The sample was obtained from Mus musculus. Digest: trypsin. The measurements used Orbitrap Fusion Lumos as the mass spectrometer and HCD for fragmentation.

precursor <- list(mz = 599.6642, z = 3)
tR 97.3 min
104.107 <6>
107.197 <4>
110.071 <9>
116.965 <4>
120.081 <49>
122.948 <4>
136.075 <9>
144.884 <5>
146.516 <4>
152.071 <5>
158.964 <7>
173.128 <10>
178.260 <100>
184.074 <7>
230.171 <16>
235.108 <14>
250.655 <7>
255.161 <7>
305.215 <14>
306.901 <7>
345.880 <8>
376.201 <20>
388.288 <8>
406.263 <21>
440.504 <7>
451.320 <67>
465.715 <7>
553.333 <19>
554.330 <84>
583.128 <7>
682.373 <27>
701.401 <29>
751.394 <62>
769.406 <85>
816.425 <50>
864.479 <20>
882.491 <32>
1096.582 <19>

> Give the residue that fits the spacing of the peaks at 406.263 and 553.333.
For a gap of 147.070, the match is phenylalanine (F), with residue mass 147.068.

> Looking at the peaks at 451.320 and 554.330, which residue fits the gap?
Observed 103.010, residue mass 103.009, matched to cysteine (C).

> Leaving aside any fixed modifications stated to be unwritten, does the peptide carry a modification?
Yes - a TMTpro tag on the N-terminus and a TMTpro tag on K10.

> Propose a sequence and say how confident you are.
[TMTpro]-TFESLVDFCK[TMTpro]
P(correct): 99%

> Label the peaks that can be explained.
120.081 [immonium F], 305.215 [cleaved tag], 406.263 [b1], 451.320 [y1], 553.333 [b2], 554.330 [y2], 682.373 [b3], 701.401 [y3], 751.394 [b4-H2O], 769.406 [b4], 816.425 [y4], 864.479 [b5-H2O], 882.491 [b5], 1096.582 [b7]

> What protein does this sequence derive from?
Hydroxyacyl-coenzyme A dehydrogenase, mitochondrial (Hadh, Q61425), residues 193 to 202.